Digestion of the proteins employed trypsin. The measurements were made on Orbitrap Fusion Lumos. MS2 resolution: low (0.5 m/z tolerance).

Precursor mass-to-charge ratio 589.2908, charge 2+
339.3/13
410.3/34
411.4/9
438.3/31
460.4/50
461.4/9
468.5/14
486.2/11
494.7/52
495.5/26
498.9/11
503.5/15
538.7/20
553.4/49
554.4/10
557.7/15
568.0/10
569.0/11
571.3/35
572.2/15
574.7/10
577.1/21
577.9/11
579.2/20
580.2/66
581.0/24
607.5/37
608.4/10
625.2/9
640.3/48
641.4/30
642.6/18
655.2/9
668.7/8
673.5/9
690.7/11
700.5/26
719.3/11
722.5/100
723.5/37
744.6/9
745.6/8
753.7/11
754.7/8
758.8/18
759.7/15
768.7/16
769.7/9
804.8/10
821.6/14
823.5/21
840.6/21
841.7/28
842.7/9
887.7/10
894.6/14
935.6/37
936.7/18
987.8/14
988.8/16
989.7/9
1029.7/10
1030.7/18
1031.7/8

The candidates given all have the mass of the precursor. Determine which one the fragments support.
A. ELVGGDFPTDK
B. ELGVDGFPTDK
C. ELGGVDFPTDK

Choice C (ELGGVDFPTDK).

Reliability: firm, 99%
Assignments: b4-18 (339.3) | y4 (460.4) | y4 iso1 (461.4) | y9(2+) (468.5) | b6 (571.3) | b6 iso1 (572.2) | prec-18(2+) (580.2) | y5 (607.5) | y5 iso1 (608.4) | b7-18 (700.5) | y6 (722.5) | y6 iso1 (723.5) | y7 (821.6) | y9 (935.6) | y9 iso1 (936.7)